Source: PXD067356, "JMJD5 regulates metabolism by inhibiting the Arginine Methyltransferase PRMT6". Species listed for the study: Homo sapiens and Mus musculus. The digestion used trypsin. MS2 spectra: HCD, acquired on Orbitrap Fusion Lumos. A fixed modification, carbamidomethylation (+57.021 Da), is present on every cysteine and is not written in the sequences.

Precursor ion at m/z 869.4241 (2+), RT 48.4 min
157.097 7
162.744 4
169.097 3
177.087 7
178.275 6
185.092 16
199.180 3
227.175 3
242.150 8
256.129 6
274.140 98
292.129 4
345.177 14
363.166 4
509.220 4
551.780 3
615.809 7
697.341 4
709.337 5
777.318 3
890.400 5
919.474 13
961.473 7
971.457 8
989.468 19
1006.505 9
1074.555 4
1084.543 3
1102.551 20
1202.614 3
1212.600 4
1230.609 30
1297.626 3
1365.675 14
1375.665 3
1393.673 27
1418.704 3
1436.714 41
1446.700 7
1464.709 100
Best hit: ENDFDRLVLQYAPSA
ID confidence: confident
Mods: none
Calculated mass: 1736.8370 Da
Precursor mass error: -1.9 ppm
Share of listed intensity explained: 90%
Backbone bonds with an ion: 8 of 14
Protein match: Coatomer subunit epsilon (COPE, O14579)
Protein's organism: Homo sapiens
Order not shown by the fragments: E1-R6, S14-A15
Peaks accounted for: 1464.709 b12, 274.140 y3, 1436.714 a12, 1230.609 b10, 1393.673 b11, 1102.551 b9, 989.468 b8, 185.092 internal-PS, 345.177 y4, 1365.675 a11, 242.150 internal-LQ, 971.457 b8-H2O, 177.087 y2, 615.809 b10++, 961.473 a8, 157.097 internal-PS-CO, 1446.700 b12-H2O, 256.129 y3-H2O, 890.400 b7, 363.166 internal-QYA, 697.341 b11++, 292.129 internal-QY, 1212.600 b10-H2O, 1074.555 a9, 551.780 b9++, 1084.543 b9-H2O, 777.318 b6, 1202.614 a10, 1375.665 b11-H2O, 169.097 internal-AP